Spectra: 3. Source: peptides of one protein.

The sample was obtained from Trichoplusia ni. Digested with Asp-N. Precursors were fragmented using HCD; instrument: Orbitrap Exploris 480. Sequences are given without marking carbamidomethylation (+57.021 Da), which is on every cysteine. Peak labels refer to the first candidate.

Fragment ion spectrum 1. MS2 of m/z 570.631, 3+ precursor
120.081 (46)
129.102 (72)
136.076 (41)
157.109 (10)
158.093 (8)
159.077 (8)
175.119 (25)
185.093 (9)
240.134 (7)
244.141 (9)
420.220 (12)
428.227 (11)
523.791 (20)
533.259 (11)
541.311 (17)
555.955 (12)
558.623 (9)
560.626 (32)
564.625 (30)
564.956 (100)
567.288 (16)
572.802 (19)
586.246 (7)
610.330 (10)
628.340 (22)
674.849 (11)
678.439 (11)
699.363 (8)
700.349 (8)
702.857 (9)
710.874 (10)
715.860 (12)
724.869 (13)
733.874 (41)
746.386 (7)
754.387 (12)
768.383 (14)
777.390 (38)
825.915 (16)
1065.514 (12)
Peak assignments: 120.081: imm. F | 157.109: y1-18 | 158.093: y1-17 | 159.077: internal-GT | 175.119: y1 | 185.093: internal-SP | 244.141: b2 | 420.220: y4 | 428.227: b4 | 533.259: y9-17(2+) | 541.311: b5 | 564.625: precursor-18(3+) | 564.956: precursor-17(3+) | 567.288: y5 | 610.330: b6-18 | 628.340: b6 | 715.860: b13-18(2+) | 724.869: b13(2+) | 733.874: y13(2+) | 768.383: b14(2+) | 777.390: y14(2+) | 1065.514: y9-17
Peptide: RSPSLSPFRDFGTSR (very high, 99%)

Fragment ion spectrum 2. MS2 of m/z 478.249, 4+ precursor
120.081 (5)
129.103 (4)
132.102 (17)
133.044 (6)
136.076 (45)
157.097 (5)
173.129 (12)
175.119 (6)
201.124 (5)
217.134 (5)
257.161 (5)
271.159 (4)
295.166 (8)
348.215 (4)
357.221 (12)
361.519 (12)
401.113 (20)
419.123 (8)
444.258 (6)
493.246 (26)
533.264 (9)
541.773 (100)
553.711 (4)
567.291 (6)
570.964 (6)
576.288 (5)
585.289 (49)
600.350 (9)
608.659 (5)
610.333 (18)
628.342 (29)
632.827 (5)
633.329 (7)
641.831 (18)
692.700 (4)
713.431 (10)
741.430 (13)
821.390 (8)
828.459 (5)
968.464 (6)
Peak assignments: 120.081: imm. F | 173.129: a2 | 175.119: y1 | 201.124: b2 | 271.159: b5(2+) | 357.221: b3 | 361.519: y9(3+) | 444.258: b4 | 493.246: y8(2+) | 533.264: y9-17(2+) | 541.773: y9(2+) | 567.291: y5 | 576.288: y10-18(2+) | 585.289: y10(2+) | 600.350: a6 | 610.333: b6-18 | 628.342: b6 | 632.827: y11-18(2+) | 633.329: y11-18(2+) iso1 | 641.831: y11(2+) | 713.431: a7 | 741.430: b7 | 821.390: y7-17 | 828.459: b8 | 968.464: y8-17
Peptide: SLRSPSLSPFRDFGTSR (high, 90%)

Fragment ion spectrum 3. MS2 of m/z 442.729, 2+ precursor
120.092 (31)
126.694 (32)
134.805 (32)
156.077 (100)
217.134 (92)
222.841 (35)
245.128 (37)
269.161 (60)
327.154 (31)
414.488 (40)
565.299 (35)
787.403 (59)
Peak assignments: 156.077: y1 | 217.134: a2 | 245.128: b2 | 269.161: y2 | 787.403: y6
Peptide: PFELELH (very high, 99%)

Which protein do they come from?
AT-rich interactive domain-containing protein 4A isoform X2 (LOC113504862, A0A7E5WQX1).